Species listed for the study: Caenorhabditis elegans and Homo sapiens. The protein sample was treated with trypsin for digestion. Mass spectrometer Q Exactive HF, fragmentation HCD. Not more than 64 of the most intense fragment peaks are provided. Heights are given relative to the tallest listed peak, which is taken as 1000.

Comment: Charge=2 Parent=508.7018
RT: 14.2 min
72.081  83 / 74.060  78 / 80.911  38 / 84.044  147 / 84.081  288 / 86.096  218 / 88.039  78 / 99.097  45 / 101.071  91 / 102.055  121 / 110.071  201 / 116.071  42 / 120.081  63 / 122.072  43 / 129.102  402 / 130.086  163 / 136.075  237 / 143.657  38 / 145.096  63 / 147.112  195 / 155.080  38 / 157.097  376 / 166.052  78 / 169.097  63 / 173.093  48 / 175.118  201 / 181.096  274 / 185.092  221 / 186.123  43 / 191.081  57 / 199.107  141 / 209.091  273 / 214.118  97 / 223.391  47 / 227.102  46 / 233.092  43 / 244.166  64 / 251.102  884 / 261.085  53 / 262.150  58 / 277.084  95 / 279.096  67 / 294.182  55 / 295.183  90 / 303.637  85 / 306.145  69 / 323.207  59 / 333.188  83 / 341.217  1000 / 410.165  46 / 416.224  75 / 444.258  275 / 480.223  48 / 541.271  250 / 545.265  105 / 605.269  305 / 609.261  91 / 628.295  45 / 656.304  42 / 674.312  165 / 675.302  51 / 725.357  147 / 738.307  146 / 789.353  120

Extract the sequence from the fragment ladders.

Charge 2+ and m/z 508.7018 put the neutral mass of the precursor at 1015.389 Da.

y-ion series, C-terminus onward, starting at 19.018 (water plus a proton):
y1 175.118: +156.100 = R
y2 262.150: +87.032 = S
y3 333.188: +71.038 = A
y4 480.223: +147.035 = M(+15.99)
y5 609.261: +129.038 = E
y6 738.307: +129.046 = E
From: last y ion; to: whole peptide (MH+); difference: 278.09 = a gap consistent with D + Y, or F + M, or M + M(+15.99)

These singly charged ions give only part of the sequence: (278.09 Da)EEM(+15.99)ASR.

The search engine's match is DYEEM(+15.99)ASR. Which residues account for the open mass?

DY weighs 278.090, for the gap of 278.09.
Whole peptide: calculated 1015.392 Da, measured 1015.389.

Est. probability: 99%
Marked peaks: 251.102 = a2; 136.075 = Imm-Y; 175.118 = y1; 674.312 = y6-CH4SO; 84.044 = Imm-E-H2O; 738.307 = y6; 102.055 = Imm-E; 545.265 = y5-CH4SO; 609.261 = y5; 333.188 = y3; 88.039 = a1; 416.224 = y4-CH4SO; 279.096 = b2; 262.150 = y2; 261.085 = b2-H2O; 480.223 = y4